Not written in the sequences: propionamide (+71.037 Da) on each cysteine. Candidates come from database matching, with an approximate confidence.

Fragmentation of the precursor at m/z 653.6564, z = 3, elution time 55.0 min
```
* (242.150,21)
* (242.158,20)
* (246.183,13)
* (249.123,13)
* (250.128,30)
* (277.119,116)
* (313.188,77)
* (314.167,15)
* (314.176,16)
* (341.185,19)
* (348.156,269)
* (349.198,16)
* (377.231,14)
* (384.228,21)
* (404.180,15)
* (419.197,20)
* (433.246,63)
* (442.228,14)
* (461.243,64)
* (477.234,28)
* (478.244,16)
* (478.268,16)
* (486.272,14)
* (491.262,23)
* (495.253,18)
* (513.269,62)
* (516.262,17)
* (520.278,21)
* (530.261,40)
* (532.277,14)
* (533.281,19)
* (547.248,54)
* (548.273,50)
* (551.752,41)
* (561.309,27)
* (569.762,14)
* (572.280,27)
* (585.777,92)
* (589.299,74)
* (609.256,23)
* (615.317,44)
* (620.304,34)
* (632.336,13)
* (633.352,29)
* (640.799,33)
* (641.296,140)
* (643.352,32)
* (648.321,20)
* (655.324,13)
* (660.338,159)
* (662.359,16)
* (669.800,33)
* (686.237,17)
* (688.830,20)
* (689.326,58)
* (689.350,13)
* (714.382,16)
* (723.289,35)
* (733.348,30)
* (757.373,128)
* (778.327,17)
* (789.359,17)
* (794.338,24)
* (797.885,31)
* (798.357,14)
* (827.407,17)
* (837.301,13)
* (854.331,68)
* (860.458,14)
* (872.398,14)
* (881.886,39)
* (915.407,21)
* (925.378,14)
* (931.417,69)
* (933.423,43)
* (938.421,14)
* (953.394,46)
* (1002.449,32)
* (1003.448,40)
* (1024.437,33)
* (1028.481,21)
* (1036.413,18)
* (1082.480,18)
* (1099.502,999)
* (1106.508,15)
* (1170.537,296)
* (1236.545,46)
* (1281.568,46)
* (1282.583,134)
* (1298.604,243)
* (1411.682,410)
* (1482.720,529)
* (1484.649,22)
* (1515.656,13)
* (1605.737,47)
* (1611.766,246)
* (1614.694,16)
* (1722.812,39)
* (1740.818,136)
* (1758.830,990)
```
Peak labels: 242.150 -> internal LQ, 246.183 -> y2, 249.123 -> internal FE-CO, 277.119 -> internal FE, 313.188 -> internal ALQ, 348.156 -> internal FEA, 442.228 -> internal EALQ, 461.243 -> internal FEAL, 477.234 -> b4, 491.262 -> y4, 520.278 -> a5, 530.261 -> b5-H2O, 548.273 -> b5, 585.777 -> y10^2, 620.304 -> y5, 640.799 -> y11-H2O^2, 641.296 -> y11-NH3^2, 643.352 -> b6-H2O, 723.289 -> internal PACHEN, 733.348 -> y13-NH3^2, 757.373 -> y6, 797.885 -> y14-NH3^2, 860.458 -> b8, 931.417 -> y7, 1002.449 -> y8, 1082.480 -> y9-NH3, 1099.502 -> y9, 1170.537 -> y10, 1281.568 -> y11-NH3, 1298.604 -> y11, 1411.682 -> y12, 1482.720 -> y13, 1611.766 -> y14, 1740.818 -> y15-H2O, 1758.830 -> y15
Peptide call: TVFEALQAPACHENMVK (confidence 99%)
Theoretical neutral mass: 1957.9390 Da
Share of listed intensity explained: 73%
Bond coverage: 13 of 16
Observed mass: 1957.947 Da
Order not fixed by the main ion series: T1-V2, N14-M15, V16-K17

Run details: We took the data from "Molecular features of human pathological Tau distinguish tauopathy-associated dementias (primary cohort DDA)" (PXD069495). Sampled organism(s): Homo sapiens. Experimental condition: material: cerebral cortex; clinical group: chronic traumatic encephalopathy; extract: sarkosyl-insoluble fraction. Peptides were produced with trypsin as the protease. What were the spectra measured on? timsTOF Pro.